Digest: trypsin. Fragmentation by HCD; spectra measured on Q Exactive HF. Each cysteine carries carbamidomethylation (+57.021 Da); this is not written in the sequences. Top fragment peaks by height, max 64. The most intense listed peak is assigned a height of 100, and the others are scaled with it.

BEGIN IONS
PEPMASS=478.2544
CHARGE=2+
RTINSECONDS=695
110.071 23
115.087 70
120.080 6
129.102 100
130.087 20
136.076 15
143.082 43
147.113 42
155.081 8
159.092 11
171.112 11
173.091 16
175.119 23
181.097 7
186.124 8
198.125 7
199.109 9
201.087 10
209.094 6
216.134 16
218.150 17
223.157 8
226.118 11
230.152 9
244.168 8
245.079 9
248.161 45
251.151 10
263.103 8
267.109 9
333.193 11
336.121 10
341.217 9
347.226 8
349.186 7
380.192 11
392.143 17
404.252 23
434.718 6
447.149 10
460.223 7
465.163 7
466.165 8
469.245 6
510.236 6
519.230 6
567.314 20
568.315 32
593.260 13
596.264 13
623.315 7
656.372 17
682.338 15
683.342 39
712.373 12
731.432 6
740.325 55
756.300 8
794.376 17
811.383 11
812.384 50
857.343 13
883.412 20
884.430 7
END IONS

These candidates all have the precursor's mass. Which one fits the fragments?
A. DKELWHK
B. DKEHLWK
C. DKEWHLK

It is B, DKEHLWK.

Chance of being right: 95%
Peak identities: y1 +K 147.113; y2 +W 333.193; y5 +EHL 712.373; b4 510.236; b5 +L 623.315; y1-18 129.102; y1-17 130.087; b2-18 226.118; a2 216.134; precursor-18^2 469.245; imm(H) 110.071; imm(W) 159.092
Looks chimeric with: AAEDYGVTK [z=2] - b2 143.082; y2 248.161; y3 347.226; y4 404.252; y5 567.314; y6 682.338; y7 811.383